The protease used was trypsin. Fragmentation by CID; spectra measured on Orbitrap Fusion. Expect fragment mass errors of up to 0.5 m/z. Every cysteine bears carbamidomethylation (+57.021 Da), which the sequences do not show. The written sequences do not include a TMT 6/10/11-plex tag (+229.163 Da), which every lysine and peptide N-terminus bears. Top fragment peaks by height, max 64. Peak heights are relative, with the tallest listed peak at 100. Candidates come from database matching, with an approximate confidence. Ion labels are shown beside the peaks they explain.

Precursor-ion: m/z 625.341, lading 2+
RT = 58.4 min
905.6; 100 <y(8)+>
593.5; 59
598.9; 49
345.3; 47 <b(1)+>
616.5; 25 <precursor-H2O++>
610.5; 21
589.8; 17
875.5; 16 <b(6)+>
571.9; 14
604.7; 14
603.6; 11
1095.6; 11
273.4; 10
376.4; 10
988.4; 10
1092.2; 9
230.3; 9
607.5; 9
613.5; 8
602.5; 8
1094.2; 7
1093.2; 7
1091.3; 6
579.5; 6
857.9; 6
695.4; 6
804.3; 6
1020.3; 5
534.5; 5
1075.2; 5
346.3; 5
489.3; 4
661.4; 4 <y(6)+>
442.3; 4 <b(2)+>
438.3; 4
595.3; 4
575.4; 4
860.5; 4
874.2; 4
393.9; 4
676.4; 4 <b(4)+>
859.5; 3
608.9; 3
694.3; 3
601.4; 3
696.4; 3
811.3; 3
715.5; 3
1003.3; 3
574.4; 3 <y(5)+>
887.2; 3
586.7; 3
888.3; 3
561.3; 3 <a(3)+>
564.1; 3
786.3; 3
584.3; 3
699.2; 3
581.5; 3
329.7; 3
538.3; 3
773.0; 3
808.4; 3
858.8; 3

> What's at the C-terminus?
Residue: arginine (R).

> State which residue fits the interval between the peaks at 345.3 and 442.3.
The gap equals 97.0 and corresponds to proline (P), which has a residue mass of 97.1.

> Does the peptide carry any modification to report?
Negative.

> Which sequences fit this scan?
{"DPFSQALSR": "99%"}

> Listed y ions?
y5, y6 and y8.

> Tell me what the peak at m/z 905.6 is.
The signal at m/z 905.6 corresponds to y(8)+, namely the last 8 residues (PFSQALSR), charge 1+.

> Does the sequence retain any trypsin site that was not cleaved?
Missed cleavages: none.

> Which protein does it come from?
Splicing factor ESS-2 homolog (ESS2, Q96DF8), residues 254 to 262.